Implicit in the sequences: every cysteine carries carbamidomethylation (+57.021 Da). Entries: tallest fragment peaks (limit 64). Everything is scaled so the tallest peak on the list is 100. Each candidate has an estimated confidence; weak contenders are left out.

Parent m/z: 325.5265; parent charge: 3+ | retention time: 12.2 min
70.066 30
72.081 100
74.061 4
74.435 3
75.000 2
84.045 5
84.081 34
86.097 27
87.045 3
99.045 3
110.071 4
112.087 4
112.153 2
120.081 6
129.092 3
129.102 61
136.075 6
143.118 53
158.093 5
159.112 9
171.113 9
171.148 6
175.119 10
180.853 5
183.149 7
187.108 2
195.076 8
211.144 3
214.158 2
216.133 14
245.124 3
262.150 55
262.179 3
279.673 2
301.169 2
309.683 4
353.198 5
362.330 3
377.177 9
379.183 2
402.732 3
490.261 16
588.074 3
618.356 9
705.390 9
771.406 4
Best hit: AVVSKIDSR [0.99]
Modifications: none | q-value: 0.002 | Protein match: Caldesmon 1 (Cald1, E9QA15) | Neutral mass: 973.558 Da | Cleavage: one end was not made by the enzyme | Stretches of unproven order: A1-V2
Peak assignments: y1 +R = 175.119, y2 +S = 262.150, y3 +D = 377.177, y4 +I = 490.261, y5 +K = 618.356, y5 2+ = 309.683, y6 +S = 705.390, y6 2+ = 353.198, y7 2+ +V = 402.732, b2 +AV = 171.113, y1-NH3 = 158.093, y2-NH3 = 245.124, y5-NH3 2+ = 301.169, a2 = 143.118, internal-VS-CO = 159.112, internal-VS = 187.108, internal-SK = 216.133, immonium V = 72.081, immonium K-NH3 = 84.081, immonium L/I = 86.097, immonium R-NH3 = 112.087

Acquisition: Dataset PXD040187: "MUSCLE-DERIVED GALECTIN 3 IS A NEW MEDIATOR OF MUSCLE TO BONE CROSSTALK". Sample source (organism): Mus musculus. The protein sample was treated with trypsin for digestion. Instrument used: Q Exactive.